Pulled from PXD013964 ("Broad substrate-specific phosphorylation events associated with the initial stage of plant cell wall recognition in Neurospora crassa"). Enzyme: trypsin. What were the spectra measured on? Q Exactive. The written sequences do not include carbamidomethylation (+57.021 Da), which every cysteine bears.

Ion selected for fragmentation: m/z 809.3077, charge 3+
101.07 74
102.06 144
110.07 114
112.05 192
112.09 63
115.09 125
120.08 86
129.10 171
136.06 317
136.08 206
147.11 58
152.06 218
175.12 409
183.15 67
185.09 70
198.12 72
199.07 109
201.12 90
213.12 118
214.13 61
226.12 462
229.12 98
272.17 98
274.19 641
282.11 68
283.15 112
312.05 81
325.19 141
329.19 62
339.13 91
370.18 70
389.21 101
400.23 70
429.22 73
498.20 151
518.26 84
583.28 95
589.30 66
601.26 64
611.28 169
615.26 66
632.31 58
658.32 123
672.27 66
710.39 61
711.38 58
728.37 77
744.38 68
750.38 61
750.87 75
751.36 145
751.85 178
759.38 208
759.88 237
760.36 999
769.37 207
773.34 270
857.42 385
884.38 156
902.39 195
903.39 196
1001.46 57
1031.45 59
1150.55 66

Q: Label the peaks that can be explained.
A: 175.12 = y1, 274.19 = y2, 389.21 = y3, 518.26 = y4, 589.30 = y5, 498.20 = b5, 611.28 = b6, 903.39 = b8, 1031.45 = b9, 658.32 = y6-98, 773.34 = y7-98, 902.39 = y8-98, 1001.46 = y9-98, 199.07 = b2-18, 615.26 = b11-98^2+, 583.28 = a6, 101.07 = immonium Q, 102.06 = immonium E, 110.07 = immonium H, 112.09 = immonium R-17, 136.08 = immonium Y

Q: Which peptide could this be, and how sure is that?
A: {"DTSHGIYEQS(ph)EVEDS(ph)AEDVR": "99%"}